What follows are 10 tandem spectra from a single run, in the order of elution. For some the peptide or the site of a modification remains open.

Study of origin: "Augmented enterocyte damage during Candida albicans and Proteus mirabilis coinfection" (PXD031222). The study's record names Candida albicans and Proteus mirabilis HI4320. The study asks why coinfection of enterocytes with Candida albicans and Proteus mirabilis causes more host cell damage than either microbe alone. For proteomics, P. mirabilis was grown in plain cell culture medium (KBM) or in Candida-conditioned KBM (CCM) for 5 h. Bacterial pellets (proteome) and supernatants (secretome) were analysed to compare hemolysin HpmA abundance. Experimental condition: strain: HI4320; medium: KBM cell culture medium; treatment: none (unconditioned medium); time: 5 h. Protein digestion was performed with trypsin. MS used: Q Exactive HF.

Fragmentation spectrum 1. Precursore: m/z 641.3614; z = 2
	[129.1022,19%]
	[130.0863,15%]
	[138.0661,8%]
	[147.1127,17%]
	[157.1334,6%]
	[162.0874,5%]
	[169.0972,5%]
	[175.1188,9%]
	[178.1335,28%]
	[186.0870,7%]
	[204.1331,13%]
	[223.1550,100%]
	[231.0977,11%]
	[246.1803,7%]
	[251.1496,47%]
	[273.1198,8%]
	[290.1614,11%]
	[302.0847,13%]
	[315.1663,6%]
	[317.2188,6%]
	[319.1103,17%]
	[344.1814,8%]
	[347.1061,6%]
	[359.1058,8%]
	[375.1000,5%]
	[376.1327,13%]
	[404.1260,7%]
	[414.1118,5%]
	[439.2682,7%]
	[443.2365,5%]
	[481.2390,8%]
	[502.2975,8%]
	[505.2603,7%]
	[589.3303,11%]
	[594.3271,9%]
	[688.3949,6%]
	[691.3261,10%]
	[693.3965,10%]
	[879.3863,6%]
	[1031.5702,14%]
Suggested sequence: HITEIVSGQAVK, confident
Elemental formula: C56H96N16O18
Calculated monoisotopic mass: 1280.7089 Da
Mass error: -0.5 ppm
Peaks accounted for: 129.10 [y1-H2O], 130.09 [y1-NH3], 147.11 [y1], 186.09 [GQ internal], 223.16 [a2], 231.10 [TE internal], 246.18 [y2], 251.15 [b2], 273.12 [SGQ internal], 317.22 [y3], 344.18 [ITE internal], 481.24 [b4], 502.30 [y5], 589.33 [y6], 594.33 [b5], 688.39 [y7], 693.40 [b6], 1031.57 [y10]

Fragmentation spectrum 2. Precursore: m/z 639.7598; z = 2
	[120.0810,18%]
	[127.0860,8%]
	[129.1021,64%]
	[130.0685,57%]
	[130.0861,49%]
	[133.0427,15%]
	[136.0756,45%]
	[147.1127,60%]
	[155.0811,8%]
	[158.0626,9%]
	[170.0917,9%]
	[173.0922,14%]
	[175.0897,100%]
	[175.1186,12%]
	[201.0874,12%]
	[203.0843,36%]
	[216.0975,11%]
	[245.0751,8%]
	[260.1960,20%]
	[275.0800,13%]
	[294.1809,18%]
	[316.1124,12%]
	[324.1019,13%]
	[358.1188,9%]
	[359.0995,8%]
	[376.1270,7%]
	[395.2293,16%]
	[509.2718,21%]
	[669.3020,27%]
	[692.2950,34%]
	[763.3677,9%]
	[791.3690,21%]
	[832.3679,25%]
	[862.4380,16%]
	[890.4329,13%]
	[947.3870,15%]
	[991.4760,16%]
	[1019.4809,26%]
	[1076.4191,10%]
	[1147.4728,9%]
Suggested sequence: MAEDYC[+57.0215]NTFK, confident
Elemental formula: C54H79N13O19S2
Calculated monoisotopic mass: 1277.5057 Da
Mass error: -0.5 ppm
Peaks accounted for: 120.08 [immonium F], 129.10 [y1-H2O], 130.09 [y1-NH3], 133.04 [immonium C(cam)], 136.08 [immonium Y], 147.11 [y1], 173.09 [AE-CO internal], 175.09 [a2], 201.09 [AE internal], 203.08 [b2], 216.10 [NT internal], 245.08 [ED internal], 275.08 [C[+57.0215]N internal], 294.18 [y2], 316.11 [AED internal], 324.10 [YC[+57.0215] internal], 358.12 [C[+57.0215]NT-H2O internal], 376.13 [C[+57.0215]NT internal], 395.23 [y3], 509.27 [y4], 669.30 [y5], 832.37 [y6], 947.39 [y7], 1147.47 [y9]
Probable co-eluting peptide: RGYGEEVVELK (2+), giving 260.20 [y2], 692.30 [b6], 791.37 [b7], 890.43 [b8], 1019.48 [b9]

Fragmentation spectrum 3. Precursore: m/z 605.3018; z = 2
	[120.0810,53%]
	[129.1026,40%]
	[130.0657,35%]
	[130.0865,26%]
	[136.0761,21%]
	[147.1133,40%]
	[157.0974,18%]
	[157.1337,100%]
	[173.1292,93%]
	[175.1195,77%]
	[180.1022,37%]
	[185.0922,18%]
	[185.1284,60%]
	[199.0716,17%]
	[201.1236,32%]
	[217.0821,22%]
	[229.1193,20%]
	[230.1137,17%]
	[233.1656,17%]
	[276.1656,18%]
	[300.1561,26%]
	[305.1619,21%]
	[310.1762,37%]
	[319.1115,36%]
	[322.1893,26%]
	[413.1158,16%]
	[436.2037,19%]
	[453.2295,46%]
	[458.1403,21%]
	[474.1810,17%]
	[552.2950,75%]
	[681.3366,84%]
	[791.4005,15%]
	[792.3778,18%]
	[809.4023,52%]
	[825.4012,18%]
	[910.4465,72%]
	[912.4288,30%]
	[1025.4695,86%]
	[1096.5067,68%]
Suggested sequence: IADTQEVMFR, confident
Elemental formula: C52H84N14O17S
Calculated monoisotopic mass: 1208.5860 Da
Mass error: +2.6 ppm
Peaks accounted for: 120.08 [immonium F], 157.13 [a2], 175.12 [y1], 185.13 [b2], 199.07 [DT-H2O internal], 201.12 [EV-CO internal], 217.08 [DT internal], 229.12 [EV internal], 230.11 [TQ internal], 300.16 [b3], 305.16 [y2-NH3], 322.19 [y2], 436.20 [y3-NH3], 453.23 [y3], 474.18 [DTQE internal], 552.30 [y4], 681.34 [y5], 791.40 [y6-H2O], 792.38 [y6-NH3], 809.40 [y6], 910.45 [y7], 1025.47 [y8], 1096.51 [y9]

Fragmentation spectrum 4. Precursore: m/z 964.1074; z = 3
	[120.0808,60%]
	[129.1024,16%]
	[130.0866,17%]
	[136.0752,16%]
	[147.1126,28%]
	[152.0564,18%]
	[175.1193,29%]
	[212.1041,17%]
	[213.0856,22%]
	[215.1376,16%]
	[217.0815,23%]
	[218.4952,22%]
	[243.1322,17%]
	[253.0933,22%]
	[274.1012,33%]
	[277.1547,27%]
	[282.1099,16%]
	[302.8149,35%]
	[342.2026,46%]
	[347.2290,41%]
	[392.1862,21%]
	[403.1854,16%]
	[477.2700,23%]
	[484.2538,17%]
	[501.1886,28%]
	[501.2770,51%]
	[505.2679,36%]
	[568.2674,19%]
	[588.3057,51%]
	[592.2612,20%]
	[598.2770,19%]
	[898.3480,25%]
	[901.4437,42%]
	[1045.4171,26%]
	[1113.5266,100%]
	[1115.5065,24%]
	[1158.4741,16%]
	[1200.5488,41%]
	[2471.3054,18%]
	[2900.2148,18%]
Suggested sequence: QHHDYYAFLESEGLSPDNAQSPTGAR, probable
Elemental formula: C125H180N36O44
Calculated monoisotopic mass: 2889.2954 Da
Mass error: +1.7 ppm
Peaks accounted for: 120.08 [immonium F], 136.08 [immonium Y], 175.12 [y1], 213.09 [PD internal], 215.14 [LE-CO internal], 217.08 [ES internal], 243.13 [LE internal], 253.09 [HD internal], 274.10 [SEG internal], 403.19 [b3], 484.25 [y5-NH3], 501.19 [b4-NH3], 501.28 [y5], 588.31 [y6], 592.26 [y12-NH3++], 898.35 [b7-NH3], 901.44 [y9], 1045.42 [b8-NH3], 1113.53 [y11], 1200.55 [y12]

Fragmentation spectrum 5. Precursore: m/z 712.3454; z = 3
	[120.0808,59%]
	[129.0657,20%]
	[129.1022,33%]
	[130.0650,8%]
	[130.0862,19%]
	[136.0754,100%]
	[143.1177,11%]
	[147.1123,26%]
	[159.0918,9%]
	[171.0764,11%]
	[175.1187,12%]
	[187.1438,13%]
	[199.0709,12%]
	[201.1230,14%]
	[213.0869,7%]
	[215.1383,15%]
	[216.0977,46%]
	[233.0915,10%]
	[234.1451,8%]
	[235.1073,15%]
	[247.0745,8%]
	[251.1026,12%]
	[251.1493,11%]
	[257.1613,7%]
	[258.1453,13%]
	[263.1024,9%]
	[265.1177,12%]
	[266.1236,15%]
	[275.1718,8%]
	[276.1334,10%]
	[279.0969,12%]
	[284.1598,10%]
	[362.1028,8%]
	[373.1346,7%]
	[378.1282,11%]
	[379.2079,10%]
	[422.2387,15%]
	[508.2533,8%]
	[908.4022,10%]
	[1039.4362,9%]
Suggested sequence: TNIELHQFIMNDEQFQK, probable
Elemental formula: C94H143N25O30S
Calculated monoisotopic mass: 2134.0153 Da
Mass error: -0.5 ppm
Peaks accounted for: 120.08 [immonium F], 129.10 [y1-H2O], 130.09 [y1-NH3], 147.11 [y1], 199.07 [b2-NH3], 216.10 [b2], 257.16 [y2-H2O], 258.15 [y2-NH3], 275.17 [y2], 373.13 [DEQ internal], 379.21 [LHQ internal], 422.24 [y3], 508.25 [ELHQ internal], 908.40 [y7], 1039.44 [y8]

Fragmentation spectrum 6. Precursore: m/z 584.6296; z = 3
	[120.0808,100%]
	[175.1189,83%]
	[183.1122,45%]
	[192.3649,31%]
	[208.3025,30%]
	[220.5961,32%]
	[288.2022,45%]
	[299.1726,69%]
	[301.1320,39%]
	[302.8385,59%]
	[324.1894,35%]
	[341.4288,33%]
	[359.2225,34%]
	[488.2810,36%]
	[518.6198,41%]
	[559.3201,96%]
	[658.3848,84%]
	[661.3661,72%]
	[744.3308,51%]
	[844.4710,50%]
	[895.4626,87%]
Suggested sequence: YHTDNIIFSPEFLR, probable
Elemental formula: C82H118N20O23
Calculated monoisotopic mass: 1750.8679 Da
Mass error: -0.5 ppm
Peaks accounted for: 120.08 [immonium F], 175.12 [y1], 288.20 [y2], 301.13 [b2], 661.37 [y5], 744.33 [b6], 895.46 [y7]

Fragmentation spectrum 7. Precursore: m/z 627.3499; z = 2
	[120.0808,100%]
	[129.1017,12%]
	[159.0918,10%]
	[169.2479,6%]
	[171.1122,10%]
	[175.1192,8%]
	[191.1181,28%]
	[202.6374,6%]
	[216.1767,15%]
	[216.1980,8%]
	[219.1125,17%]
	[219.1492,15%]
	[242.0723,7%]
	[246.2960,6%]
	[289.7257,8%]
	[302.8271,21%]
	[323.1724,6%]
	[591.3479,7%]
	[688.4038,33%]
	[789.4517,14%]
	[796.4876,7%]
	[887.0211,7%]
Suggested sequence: AFFVTPPSFLK, probable
Elemental formula: C64H92N12O14
Calculated monoisotopic mass: 1252.6856 Da
Mass error: -0.3 ppm
Peaks accounted for: 120.08 [immonium F], 129.10 [y1-H2O], 191.12 [a2], 219.11 [b2], 591.35 [y5], 688.40 [y6], 789.45 [y7]

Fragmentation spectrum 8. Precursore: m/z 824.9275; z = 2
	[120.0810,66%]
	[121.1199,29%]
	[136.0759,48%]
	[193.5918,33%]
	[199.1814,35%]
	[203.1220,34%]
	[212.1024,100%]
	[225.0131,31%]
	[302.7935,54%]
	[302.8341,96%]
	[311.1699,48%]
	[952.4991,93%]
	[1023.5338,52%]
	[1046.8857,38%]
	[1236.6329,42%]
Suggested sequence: DSIPNVAPLFWSFR, possible
Peaks accounted for: 120.08 [immonium F], 311.17 [PNV internal], 952.50 [y7], 1023.53 [y8], 1236.63 [y10]

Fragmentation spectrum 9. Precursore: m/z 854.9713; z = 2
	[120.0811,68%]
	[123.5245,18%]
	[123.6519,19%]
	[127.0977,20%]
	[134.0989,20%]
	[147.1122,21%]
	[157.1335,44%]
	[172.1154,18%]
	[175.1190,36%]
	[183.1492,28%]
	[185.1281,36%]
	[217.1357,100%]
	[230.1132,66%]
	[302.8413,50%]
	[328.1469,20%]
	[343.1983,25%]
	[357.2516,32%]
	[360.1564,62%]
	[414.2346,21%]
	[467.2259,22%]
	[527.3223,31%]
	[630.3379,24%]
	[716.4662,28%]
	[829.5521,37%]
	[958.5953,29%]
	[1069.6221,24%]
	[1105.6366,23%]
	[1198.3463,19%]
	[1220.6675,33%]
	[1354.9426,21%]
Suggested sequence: MIPFDFEITLLTIR, probable
Elemental formula: C81H129N17O21S
Calculated monoisotopic mass: 1707.9270 Da
Mass error: +0.6 ppm
Peaks accounted for: 120.08 [immonium F], 175.12 [y1], 217.14 [a2], 360.16 [PFD internal], 716.47 [y6], 829.55 [y7], 958.60 [y8]
Probable co-eluting peptide: AITQLILNLVEGSPIK (2+), giving 147.11 [y1], 185.13 [b2], 357.25 [y3], 414.23 [b4], 527.32 [b5], 1069.62 [y10]

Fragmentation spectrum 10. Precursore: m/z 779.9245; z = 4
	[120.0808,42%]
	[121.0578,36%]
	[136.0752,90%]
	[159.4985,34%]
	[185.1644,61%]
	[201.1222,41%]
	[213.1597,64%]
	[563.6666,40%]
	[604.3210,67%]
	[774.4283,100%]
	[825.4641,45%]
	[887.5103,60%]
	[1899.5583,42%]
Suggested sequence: VLLLDNLSEYIKPGMSIEDVLGIIANMR, possible
Peaks accounted for: 136.08 [immonium Y], 185.16 [a2], 201.12 [LS internal], 213.16 [b2], 604.32 [y5], 774.43 [y7], 887.51 [y8]